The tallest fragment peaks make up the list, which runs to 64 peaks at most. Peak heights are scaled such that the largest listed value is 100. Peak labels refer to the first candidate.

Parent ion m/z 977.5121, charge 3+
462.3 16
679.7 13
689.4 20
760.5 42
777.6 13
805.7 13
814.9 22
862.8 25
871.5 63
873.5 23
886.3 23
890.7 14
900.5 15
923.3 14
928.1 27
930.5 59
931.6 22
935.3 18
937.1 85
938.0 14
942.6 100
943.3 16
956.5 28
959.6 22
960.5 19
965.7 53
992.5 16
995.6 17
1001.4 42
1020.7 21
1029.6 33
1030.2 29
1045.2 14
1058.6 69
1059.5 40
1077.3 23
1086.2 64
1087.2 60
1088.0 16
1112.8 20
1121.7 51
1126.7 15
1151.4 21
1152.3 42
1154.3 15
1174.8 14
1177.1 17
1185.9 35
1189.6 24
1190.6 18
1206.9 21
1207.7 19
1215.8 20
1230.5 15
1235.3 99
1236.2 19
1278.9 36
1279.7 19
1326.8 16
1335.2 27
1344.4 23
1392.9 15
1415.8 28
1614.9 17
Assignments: 462.3 is y4, 689.4 is y6, 760.5 is y7, 814.9 is b17 2+, 871.5 is b18 2+, 873.5 is y8, 923.3 is y29 3+, 928.1 is b19-H2O 2+, 930.5 is y9, 931.6 is y9 13C, 937.1 is b19 2+, 956.5 is b20-H2O 2+, 965.7 is b20 2+, 1001.4 is y10 or b21 2+, 1020.7 is b22-H2O 2+, 1029.6 is b22 2+, 1058.6 is y11, 1059.5 is y11 13C, 1077.3 is b23-H2O 2+, 1086.2 is b23 2+, 1112.8 is b24-H2O 2+, 1121.7 is b24 2+, 1177.1 is b25-NH3 2+ or b25-H2O 2+, 1185.9 is b25 2+, 1189.6 is y12, 1190.6 is y12 13C, 1235.3 is b26 2+, 1278.9 is b27 2+, 1335.2 is b28 2+, 1392.9 is b29 2+, 1415.8 is a14
Proposed peptide: YGSPSRPSQTIGVLGAGLMGAGIAQVSIDK
Probability: 90%
Close rivals: n/a
PTMs: none
Theoretical neutral mass: 2929.5331 Da
Cleavages seen: 14 of 29

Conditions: Organism(s): Magallana gigas. Conditions of this sample: material: gill mitochondria; extract: phosphoprotein-enriched mitochondrial proteins. Proteolysis: trypsin. Fragment tolerance: 0.5 m/z.